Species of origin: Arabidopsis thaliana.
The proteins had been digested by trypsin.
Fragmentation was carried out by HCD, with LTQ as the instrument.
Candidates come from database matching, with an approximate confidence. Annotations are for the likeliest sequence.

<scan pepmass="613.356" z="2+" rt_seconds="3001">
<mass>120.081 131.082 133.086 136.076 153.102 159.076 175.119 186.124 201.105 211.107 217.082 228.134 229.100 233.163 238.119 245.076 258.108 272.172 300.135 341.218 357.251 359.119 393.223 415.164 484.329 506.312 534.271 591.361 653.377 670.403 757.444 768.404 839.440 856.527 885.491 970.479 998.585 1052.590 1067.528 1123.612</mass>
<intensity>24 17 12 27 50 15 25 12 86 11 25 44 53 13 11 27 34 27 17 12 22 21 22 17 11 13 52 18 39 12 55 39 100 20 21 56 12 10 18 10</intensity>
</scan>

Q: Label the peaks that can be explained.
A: 175.119 -> y1, 272.172 -> y2, 484.329 -> y4, 670.403 -> y5, 885.491 -> y7, 998.585 -> y8, 228.134 -> b2, 341.218 -> b3, 653.377 -> y5-NH3, 211.107 -> b2-NH3

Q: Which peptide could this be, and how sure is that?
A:
- LNLQSWVIPR	0.99
Probable second peptide in the scan: ASPMADFIAFR, 2+, precursor 613.31. Ions: 159.076 -> b2, 393.223 -> y3, 506.312 -> y4, 768.404 -> y6, 839.440 -> y7, 970.479 -> y8, 1067.528 -> y9